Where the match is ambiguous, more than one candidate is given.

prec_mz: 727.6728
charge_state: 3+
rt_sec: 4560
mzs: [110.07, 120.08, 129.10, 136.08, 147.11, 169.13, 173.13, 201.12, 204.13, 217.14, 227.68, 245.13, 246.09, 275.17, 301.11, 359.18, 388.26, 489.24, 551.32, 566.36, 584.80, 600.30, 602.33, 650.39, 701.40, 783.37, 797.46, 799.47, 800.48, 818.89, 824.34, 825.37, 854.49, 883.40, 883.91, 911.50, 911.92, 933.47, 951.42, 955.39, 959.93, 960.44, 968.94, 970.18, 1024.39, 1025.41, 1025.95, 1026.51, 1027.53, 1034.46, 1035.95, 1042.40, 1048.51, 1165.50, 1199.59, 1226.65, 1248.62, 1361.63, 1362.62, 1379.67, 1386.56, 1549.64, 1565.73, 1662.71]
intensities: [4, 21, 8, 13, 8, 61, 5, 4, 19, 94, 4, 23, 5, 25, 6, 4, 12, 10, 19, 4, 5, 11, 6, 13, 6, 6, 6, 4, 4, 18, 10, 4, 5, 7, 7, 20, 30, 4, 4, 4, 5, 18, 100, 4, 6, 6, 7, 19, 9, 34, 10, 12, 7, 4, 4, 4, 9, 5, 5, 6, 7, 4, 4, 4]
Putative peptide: IMNGEADAMSLDGGFVYIAGK plus a sodium ion in place of a proton (+21.982 Da), site not determined
Match confidence: highly likely, 90%
Protein match: Serotransferrin (TF, P02787)
Protein's organism: Homo sapiens
Precursor neutral mass: 2179.997 Da
Fragment assignments: 147.11 = y1, 204.13 = y2, 275.17 = y3, 388.26 = y4, 551.32 = y5, 650.39 = y6, 797.46 = y7, 854.49 = y8, 911.50 = y9, 1048.51 = y10, 1248.62 = y12, 1379.67 = y13, 1565.73 = y15, 783.37 = y15++, 818.89 = y16++, 883.40 = y17++, 911.92 = y18++, 968.94 = y19++, 1034.46 = y20++, 245.13 = b2, 359.18 = b3, 129.10 = y1-H2O, 959.93 = y19-H2O++, 960.44 = y19-NH3++, 1025.95 = y20-NH3++, 217.14 = a2, 173.13 = int SL-CO, 201.12 = int SL, 246.09 = int MN, 301.11 = int NGE, 120.08 = imm F, 136.08 = imm Y

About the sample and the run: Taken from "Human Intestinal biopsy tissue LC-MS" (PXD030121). Species sampled: Homo sapiens. Conditions of this sample: material: colon biopsy tissue; clinical group: severe ulcerative colitis; treatment: none (no infliximab history). Protease: trypsin. Fragmentation: HCD; instrument: Orbitrap Exploris 480.